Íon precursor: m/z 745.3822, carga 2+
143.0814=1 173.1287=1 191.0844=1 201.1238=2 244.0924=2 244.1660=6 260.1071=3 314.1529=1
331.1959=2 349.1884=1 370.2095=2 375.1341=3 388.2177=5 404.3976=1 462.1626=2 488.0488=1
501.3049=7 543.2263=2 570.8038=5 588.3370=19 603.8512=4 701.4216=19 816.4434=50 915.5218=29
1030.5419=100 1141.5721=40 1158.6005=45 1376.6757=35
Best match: ISMQDVDLSLGSPK - confident
Bonds covered: 12 of 13
Residues the ladder does not order: P13-K14
Fragment annotation:
- 1030.5419: y10
- 816.4434: y8
- 1158.6005: y11
- 1376.6757: y13
- 915.5218: y9
- 701.4216: y7
- 588.3370: y6
- 501.3049: y5
- 244.1660: y2
- 388.2177: y4
- 570.8038: y11-H2O++
- 375.1341: MQD internal
- 260.1071: MQ internal
- 370.2095: y4-H2O
- 201.1238: b2
- 244.0924: QD internal
- 462.1626: SMQD internal
- 331.1959: y3
- 173.1287: a2
- 314.1529: b3-H2O

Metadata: Species sampled: Homo sapiens. Sample conditions: clinical group: ovarian cancer metastasis; extract: ECM enrichment, urea solubilization, trypsin digest. Proteolysis: trypsin. The peptides were measured on Q Exactive.